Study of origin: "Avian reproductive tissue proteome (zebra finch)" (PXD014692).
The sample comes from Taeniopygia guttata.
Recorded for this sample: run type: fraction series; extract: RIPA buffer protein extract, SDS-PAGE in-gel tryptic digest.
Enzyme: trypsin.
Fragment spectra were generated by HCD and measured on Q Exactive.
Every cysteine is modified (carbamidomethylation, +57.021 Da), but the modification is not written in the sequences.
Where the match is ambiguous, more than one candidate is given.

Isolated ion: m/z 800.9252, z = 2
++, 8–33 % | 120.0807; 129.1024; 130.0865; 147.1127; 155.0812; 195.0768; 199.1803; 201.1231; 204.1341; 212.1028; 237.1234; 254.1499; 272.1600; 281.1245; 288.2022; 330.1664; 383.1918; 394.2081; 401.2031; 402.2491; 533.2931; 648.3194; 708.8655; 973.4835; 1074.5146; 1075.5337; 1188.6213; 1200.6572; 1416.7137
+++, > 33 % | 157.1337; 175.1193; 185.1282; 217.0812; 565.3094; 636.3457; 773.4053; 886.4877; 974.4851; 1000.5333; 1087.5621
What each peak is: 157.1337 a2 | 175.1193 y1 | 185.1282 b2 | 201.1231 int LS | 217.0812 int SE | 254.1499 b3-H2O | 272.1600 b3 | 288.2022 y2 | 330.1664 int LSE | 383.1918 b4-H2O | 401.2031 b4 | 402.2491 y3 | 565.3094 y4 | 636.3457 y5 | 648.3194 b12-H2O++ | 708.8655 y12++ | 773.4053 y6 | 886.4877 y7 | 1000.5333 y8 | 1087.5621 y9 | 1200.6572 y10 | 1416.7137 y12
Interpretation: ALSELSNLHAYNLR (prob. 99%)
Modifications: none
Elemental formula: C70H113N21O22
Monoisotopic mass: 1599.8369 Da
Error: -0.7 ppm
Intensity explained: 70%
Cleavages seen: 12 of 13
From protein: Hemoglobin alpha, subunit D (HBAD, A0A674HCY7)
Location: 79-92
Neutral mass: 1599.836 Da
Termini: one end was not made by the enzyme